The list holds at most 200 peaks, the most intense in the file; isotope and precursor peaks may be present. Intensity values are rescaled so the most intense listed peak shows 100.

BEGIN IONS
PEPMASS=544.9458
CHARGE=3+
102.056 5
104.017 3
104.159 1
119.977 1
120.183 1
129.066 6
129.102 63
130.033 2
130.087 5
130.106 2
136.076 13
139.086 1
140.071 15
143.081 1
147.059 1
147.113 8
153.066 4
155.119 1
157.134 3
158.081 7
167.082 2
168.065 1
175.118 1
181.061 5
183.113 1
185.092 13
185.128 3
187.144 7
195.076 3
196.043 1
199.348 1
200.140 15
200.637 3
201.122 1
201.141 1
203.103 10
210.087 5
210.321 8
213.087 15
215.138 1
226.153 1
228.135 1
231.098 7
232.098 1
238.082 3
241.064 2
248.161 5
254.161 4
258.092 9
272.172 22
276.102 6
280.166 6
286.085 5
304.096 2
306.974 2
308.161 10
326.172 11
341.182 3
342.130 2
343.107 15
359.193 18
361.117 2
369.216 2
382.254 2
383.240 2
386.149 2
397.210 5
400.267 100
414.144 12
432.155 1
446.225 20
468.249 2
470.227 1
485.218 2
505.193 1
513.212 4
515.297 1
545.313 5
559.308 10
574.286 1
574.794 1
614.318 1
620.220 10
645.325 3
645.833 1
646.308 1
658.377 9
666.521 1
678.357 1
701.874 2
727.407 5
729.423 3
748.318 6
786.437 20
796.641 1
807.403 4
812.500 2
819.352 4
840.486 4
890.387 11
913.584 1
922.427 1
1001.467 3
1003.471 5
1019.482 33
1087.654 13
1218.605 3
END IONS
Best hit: ETLAAKPDEYDPRK
Confidence in the match: almost certain
Lower-ranked matches: n/a
Modified residues: none
Monoisotopic mass: 1631.8155 Da
Cleavages seen: 11 of 13
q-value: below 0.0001
From protein: Probable fructose-bisphosphate aldolase (fbaA, P13243)
Species: Bacillus subtilis
Observed mass: 1631.816 Da
Marked peaks: 102.056 -> a1, 129.102 -> y1-H2O, 130.087 -> y1-NH3, 130.106 -> y1-H2O M+1, 136.076 -> imm(Y), 147.113 -> y1, 200.637 -> y3^2, 201.141 -> y3^2 M+1, 203.103 -> a2, 213.087 -> b2-H2O, 231.098 -> b2, 326.172 -> b3-H2O, 341.182 -> internal KPD, 342.130 -> internal PDE, 382.254 -> y3-H2O, 383.240 -> y3-NH3, 397.210 -> b4-H2O, 400.267 -> y3, 468.249 -> b5-H2O, 470.227 -> internal KPDE, 505.193 -> internal PDEY, 515.297 -> y4, 574.286 -> y9^2, 620.220 -> internal PDEYD, 645.325 -> y11^2, 645.833 -> y11^2 M+1, 678.357 -> y5, 701.874 -> y12^2, 807.403 -> y6, 922.427 -> y7, 1001.467 -> y8-H2O, 1019.482 -> y8, 1218.605 -> y10

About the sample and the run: Sample species: Bacillus subtilis subsp. subtilis str. 168. Experimental condition: strain: 168. Proteins were proteolysed with trypsin. Measurements were performed with Q Exactive as the instrument.